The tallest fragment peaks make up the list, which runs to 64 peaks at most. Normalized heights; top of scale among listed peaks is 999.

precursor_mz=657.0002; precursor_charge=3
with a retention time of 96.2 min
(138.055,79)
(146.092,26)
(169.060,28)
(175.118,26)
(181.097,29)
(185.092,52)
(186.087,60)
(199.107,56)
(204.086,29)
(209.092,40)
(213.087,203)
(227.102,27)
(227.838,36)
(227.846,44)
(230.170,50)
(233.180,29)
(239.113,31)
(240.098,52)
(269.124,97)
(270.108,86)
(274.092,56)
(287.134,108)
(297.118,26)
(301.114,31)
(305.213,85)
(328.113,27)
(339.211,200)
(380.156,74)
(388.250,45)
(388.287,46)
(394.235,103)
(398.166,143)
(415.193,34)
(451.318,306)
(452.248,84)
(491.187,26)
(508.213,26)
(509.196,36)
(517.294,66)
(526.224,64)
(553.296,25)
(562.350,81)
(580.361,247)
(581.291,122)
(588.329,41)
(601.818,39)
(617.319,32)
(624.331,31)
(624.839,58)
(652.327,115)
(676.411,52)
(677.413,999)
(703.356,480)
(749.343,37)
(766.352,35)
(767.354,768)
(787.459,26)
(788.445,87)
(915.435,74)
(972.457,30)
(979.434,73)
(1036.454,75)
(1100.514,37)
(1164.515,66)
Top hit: [TMTpro]-M[Oxidation]EADPDGQQPEK[TMTpro]
Assignment confidence: near certain, 99%
Calculated mass: 1967.9756 Da; Cleavages seen: 11 of 11; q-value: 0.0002; Taxon: Homo sapiens; Neutral mass: 1967.979 Da
Labelled peaks: 185.09 [internal DP-CO], 186.09 [internal GQ], 199.11 [internal PE-CO], 209.09 [internal PE-H2O], 213.09 [internal DP], 227.10 [internal PE], 270.11 [internal PDG], 301.11 [internal DGQ], 305.21 [cleaved tag], 328.11 [internal DPD], 339.21 [y3^2], 394.24 [y4-H2O^2], 398.17 [internal PDGQ], 451.32 [y1], 452.25 [b1], 517.29 [b2-CH4SO], 526.22 [internal PDGQQ], 553.30 [y7^2], 562.35 [y2-H2O], 580.36 [y2], 581.29 [b2], 588.33 [b3-CH4SO], 601.82 [y8^2], 624.33 [a3], 652.33 [b3], 677.41 [y3], 703.36 [b4-CH4SO], 749.34 [b4-H2O], 767.35 [b4], 787.46 [y4-H2O], 788.45 [y4-NH3], 915.44 [b6-CH4SO], 972.46 [b7-CH4SO], 979.43 [b6], 1036.45 [b7], 1100.51 [b8-CH4SO], 1164.52 [b8]

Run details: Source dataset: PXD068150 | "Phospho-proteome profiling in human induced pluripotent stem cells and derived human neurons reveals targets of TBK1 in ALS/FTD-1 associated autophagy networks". The sample derives from Homo sapiens. Recorded for this sample: method: TMTpro 18-plex, Orbitrap HCD MS2. Cleaved with trypsin. Ions fragmented via HCD.